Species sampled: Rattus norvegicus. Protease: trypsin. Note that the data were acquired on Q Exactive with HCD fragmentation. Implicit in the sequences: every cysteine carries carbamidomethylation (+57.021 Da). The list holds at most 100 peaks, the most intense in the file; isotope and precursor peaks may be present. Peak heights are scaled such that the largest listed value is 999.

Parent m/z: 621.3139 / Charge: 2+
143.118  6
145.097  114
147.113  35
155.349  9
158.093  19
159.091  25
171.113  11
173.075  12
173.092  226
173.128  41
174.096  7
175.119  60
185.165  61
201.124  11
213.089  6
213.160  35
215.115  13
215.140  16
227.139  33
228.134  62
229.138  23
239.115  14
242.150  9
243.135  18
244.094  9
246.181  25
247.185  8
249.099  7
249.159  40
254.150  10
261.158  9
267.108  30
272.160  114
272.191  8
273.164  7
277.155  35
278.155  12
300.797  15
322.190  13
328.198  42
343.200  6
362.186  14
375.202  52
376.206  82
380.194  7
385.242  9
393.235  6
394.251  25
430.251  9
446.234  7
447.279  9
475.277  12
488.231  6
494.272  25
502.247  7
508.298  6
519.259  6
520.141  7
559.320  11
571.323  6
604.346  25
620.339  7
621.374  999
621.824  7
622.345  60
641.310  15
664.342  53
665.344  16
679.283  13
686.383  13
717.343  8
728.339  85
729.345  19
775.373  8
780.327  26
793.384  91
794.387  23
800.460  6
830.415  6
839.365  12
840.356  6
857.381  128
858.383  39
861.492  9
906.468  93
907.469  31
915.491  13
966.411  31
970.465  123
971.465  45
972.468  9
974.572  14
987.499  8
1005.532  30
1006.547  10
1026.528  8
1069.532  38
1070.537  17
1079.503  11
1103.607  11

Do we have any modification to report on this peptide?
Yes, report oxidation on M7.

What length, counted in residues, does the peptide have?
It contains 11 residues.

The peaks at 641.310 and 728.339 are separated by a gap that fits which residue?
The peaks are 87.029 apart, matching serine (S) with residue mass 87.032.

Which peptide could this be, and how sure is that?
TAVLESM[Oxidation]TAFR (99%)

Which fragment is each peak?
175.119: y1
322.190: y2
494.272: y4
641.310: y5
728.339: y6
857.381: y7
970.465: y8
1069.532: y9
173.092: b2
272.160: b3
385.242: b4
158.093: y1-NH3
664.342: y6-CH4SO
793.384: y7-CH4SO
839.365: y7-H2O
840.356: y7-NH3
906.468: y8-CH4SO
1005.532: y9-CH4SO
254.150: b3-H2O
145.097: a2
143.118: internal-AV-CO
171.113: internal-AV
185.165: internal-VL-CO
213.160: internal-VL
215.140: internal-LE-CO
243.135: internal-LE
174.096: b2 13C
273.164: b3 13C
665.344: y6-CH4SO 13C
729.345: y6 13C
794.387: y7-CH4SO 13C
858.383: y7 13C
907.469: y8-CH4SO 13C
971.465: y8 13C
972.468: y8 13C2
1070.537: y9 13C

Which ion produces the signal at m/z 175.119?
At m/z 175.119 the ion is y1, which denotes the last residue (R), charge 1+.

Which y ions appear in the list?
y1, y2, y4, y5, y6, y7, y8 and y9.

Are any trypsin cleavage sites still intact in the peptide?
No site was missed.

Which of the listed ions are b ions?
b2, b3 and b4.